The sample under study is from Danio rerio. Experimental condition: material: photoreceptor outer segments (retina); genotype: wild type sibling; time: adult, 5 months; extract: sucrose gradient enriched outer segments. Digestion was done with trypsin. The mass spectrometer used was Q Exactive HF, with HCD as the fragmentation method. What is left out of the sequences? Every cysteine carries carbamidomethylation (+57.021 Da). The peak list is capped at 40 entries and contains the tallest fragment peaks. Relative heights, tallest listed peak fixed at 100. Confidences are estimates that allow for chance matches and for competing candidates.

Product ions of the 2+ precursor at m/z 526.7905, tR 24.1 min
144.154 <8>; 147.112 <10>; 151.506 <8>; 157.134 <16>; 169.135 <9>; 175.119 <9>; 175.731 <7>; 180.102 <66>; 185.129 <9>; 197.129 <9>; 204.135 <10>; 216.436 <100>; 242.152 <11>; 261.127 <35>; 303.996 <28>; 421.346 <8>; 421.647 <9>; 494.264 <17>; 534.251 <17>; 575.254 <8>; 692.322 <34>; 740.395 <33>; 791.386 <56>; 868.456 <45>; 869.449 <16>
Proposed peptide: LAGAGGPPTSPK [probable, 90%]
Formula: C46H77N13O15; Calculated mass: 1051.5662 Da; Share of listed intensity explained: 21%; Protein: Protein bassoon isoform X1 (bsna, A0AC58GCG4); Protein's organism: Danio rerio; Measured neutral mass: 1051.566 Da
Assigned peaks: 868.456 = y(10), 740.395 = y(8), 157.134 = a(2), 242.152 = b(3), 147.112 = y(1), 185.129 = b(2)